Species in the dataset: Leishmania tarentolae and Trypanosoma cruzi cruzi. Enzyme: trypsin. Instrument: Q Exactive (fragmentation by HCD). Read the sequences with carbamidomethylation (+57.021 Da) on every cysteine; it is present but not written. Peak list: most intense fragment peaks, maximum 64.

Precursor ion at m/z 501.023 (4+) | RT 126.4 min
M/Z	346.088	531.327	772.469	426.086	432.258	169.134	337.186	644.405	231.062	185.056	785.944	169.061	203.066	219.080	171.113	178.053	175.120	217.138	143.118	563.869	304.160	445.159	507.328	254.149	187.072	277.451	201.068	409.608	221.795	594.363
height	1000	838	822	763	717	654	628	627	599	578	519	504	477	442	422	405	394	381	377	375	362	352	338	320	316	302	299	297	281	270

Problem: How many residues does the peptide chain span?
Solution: Residue count: 17.

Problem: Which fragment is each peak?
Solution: 175.12 -> y1, 304.16 -> y2, 432.26 -> y3, 531.33 -> y4, 644.41 -> y5, 772.47 -> y6, 507.33 -> y8^2, 563.87 -> y9^2, 785.94 -> y13^2, 187.07 -> b2, 169.06 -> b2-H2O, 346.09 -> internal DDD, 445.16 -> internal DDDV

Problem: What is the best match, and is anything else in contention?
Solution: EGLMDDDVLLKQIVKER [near certain]